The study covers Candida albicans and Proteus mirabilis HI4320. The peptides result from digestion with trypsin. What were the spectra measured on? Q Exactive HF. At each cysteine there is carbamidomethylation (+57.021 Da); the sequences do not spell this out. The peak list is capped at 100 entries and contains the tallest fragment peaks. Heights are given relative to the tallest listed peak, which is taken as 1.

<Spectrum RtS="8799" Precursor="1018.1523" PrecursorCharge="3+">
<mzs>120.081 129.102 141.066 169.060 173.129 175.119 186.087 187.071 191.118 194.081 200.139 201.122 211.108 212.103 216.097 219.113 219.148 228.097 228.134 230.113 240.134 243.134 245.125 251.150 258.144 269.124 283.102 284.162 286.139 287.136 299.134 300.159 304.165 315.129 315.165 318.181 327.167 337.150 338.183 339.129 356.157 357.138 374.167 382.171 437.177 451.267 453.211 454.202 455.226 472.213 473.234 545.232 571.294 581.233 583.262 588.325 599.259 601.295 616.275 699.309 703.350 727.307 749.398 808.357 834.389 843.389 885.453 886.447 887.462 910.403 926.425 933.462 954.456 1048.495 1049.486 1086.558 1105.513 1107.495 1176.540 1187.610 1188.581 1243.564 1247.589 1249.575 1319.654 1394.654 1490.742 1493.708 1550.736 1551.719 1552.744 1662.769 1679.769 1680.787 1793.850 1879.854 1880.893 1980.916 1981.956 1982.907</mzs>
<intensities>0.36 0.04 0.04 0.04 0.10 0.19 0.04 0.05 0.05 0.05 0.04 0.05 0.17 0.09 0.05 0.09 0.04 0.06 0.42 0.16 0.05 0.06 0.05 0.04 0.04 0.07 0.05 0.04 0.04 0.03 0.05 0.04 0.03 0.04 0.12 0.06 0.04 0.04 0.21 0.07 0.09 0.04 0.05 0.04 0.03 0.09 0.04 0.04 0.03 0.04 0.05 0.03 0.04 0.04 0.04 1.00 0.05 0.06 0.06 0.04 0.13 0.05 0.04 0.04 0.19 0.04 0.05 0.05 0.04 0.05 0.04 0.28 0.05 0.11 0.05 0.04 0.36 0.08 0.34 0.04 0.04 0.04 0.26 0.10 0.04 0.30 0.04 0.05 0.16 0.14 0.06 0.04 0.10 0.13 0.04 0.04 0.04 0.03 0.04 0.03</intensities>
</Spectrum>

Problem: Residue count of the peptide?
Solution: Its length is 29 residues.

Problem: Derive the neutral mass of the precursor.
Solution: 3051.435 Da = 3 × (m/z − 1.00728).

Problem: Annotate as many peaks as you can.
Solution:
F immonium 120.08
int. EG-H2O 169.06
int. SI-CO 173.13
y1 175.12
int. QG 186.09
int. EG 187.07
int. FA-CO 191.12
a2 200.14
int. SI 201.12
b2-NH3 211.11
int. TQ-H2O 212.10
int. QS 216.10
int. FA 219.11
b2 228.13
int. TQ 230.11
int. IE 243.13
int. HI 251.15
int. GTQ-H2O 269.12
int. EGV 286.14
int. GTQ 287.14
int. GVF 304.17
int. AAGD 315.13
b3 315.17
int. VFA 318.18
y2 338.18
int. QSGT 374.17
y3 451.27
b5-H2O 455.23
b5 473.23
y4-NH3 571.29
y4 588.33
b6 601.30
y5 703.35
y6 834.39
b9 843.39
b10-H2O 926.43
y7 933.46
y8 1048.50
y9 1105.51
y10 1176.54
b13-NH3 1243.56
y11 1247.59
y12 1394.65
y13 1493.71
y14 1550.74
y15-NH3 1662.77
y15 1679.77
y18 1980.92

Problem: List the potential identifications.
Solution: VQSGTQGNATQTSIEGVFAAGDVMDHIYR (confidence 99%)

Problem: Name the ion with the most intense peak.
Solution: m/z 588.325, ion y4, the last 4 residues (HIYR), charge 1+.

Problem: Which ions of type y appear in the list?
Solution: y1, y2, y3, y4, y5, y6, y7, y8, y9, y10, y11, y12, y13, y14, y15 and y18.

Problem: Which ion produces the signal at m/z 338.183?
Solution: m/z 338.183: y2, the last 2 residues (YR), charge 1+.

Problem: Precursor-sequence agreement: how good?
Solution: The computed m/z is 1018.1525; the error is therefore -0.2 ppm.